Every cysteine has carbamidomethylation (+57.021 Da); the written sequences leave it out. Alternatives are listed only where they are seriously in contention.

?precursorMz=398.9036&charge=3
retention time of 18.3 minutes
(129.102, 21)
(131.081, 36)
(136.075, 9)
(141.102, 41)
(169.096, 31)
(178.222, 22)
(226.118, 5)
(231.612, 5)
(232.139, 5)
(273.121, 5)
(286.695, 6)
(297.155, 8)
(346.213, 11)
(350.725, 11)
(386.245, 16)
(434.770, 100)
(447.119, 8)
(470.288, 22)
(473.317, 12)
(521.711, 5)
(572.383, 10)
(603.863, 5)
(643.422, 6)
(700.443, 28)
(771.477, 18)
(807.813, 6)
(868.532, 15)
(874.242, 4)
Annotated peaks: 232.139 [y2], 473.317 [y4], 572.383 [y5], 286.695 [y5^2+], 643.422 [y6], 700.443 [y7], 350.725 [y7^2+], 771.477 [y8], 386.245 [y8^2+], 868.532 [y9], 434.770 [y9^2+], 470.288 [y10^2+], 346.213 [y11^3+], 131.081 [a2], 141.102 [int(AP-CO)], 169.096 [int(AP)], 226.118 [int(PAG)], 297.155 [int(APAG)]
Matches: {"SAPAPAGAVKIGR": "confident, 99%"}
Monoisotopic mass: 1193.6881 Da | Error: +0.8 ppm | Explained intensity: 81% | Backbone bonds with an ion: 9 of 12

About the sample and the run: The specimen is from Mycolicibacterium smegmatis. Experimental condition: material: cells; genotype: wild type (untagged); time: exponential phase (6 h); medium: Middlebrook 7H9 with 0.2% glycerol and 0.05% Tween 80; extract: anti-FLAG immunoprecipitation eluate. The protein sample was treated with trypsin for digestion. Fragmentation was carried out by HCD, with Orbitrap Fusion Lumos as the instrument.